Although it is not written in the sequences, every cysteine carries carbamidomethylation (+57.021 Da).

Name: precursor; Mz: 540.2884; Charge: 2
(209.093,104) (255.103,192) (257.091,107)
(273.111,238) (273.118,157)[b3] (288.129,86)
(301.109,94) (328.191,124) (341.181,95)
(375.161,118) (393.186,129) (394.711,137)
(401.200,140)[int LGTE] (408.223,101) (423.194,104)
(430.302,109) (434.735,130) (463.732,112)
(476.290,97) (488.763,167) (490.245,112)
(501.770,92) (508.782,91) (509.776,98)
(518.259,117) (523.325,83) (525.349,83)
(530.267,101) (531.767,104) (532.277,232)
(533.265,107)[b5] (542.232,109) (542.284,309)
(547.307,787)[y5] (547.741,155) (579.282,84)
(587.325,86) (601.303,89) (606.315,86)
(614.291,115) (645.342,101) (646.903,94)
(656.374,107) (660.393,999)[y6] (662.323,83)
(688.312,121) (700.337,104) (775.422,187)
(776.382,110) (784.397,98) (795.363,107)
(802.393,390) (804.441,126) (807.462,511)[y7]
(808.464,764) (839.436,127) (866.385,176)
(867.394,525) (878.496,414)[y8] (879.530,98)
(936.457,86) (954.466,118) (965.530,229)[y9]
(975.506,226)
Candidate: NSAFLGTEIK - 50% or NSAFLGTELK - 50%
These differ only by I and L, which have the same mass.
Observed mass: 1078.562 Da

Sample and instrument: Taxonomy: Flavobacterium johnsoniae. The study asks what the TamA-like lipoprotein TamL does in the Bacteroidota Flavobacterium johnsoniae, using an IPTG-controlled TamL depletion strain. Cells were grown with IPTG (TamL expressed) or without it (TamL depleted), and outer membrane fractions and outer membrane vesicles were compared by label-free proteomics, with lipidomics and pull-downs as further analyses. The sample: medium: CYE medium. Cleaved with trypsin. Tandem mass spectra were obtained on timsTOF Pro.